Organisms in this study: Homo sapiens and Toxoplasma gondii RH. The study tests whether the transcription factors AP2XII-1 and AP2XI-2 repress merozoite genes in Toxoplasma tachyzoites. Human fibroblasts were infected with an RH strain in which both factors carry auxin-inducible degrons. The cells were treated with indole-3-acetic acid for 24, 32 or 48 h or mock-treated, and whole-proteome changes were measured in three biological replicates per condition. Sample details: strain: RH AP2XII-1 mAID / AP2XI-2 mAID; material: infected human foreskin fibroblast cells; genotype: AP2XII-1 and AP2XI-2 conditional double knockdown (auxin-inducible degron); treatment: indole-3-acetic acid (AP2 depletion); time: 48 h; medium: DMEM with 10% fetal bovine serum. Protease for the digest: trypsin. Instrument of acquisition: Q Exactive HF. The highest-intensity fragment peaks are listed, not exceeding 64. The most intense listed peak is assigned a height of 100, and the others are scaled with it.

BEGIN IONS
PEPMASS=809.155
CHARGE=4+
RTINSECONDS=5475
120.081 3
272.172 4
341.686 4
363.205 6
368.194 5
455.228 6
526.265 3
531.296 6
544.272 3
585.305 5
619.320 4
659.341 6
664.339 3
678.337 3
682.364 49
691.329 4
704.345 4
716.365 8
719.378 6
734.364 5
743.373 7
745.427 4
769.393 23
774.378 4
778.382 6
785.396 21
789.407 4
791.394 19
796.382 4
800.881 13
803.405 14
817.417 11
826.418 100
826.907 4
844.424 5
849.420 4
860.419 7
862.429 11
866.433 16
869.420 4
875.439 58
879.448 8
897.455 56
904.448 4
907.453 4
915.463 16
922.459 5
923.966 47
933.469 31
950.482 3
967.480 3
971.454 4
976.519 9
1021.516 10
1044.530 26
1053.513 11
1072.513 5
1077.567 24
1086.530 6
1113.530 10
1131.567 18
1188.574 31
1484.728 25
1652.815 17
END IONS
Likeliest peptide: FLESSQVAAPAAQSPPPAPAQGSFAGSPNAQPR
Chance of being right: 0.99
Modified residues: none
Molecular formula: C142H217N41O46
Theoretical neutral mass: 3232.5901 Da
Backbone bonds with an ion: 16 of 32
Protein's organism: Toxoplasma gondii
Measured neutral mass: 3232.591 Da
Ion assignments: y2 272.172 | y5 585.305 | y6 682.364 | y6^2 341.686 | y7 769.393 | y8 826.418 | y9 897.455 | y10 1044.530 | y12 1188.574 | y16^2 778.382 | y17 1652.815 | y17^2 826.907 | y18^2 875.439 | y19^2 923.966 | y20^2 967.480 | b7 791.394 | b8 862.429 | b9 933.469 | b15 1484.728 | y9-18 879.448 | y18-18^2 866.433 | b8-18 844.424 | b9-18 915.463 | int(PPPA) 363.205 | int(PAAQ) 368.194 | int(PAAQS) 455.228 | int(PPPAPA) 531.296 | F immonium 120.081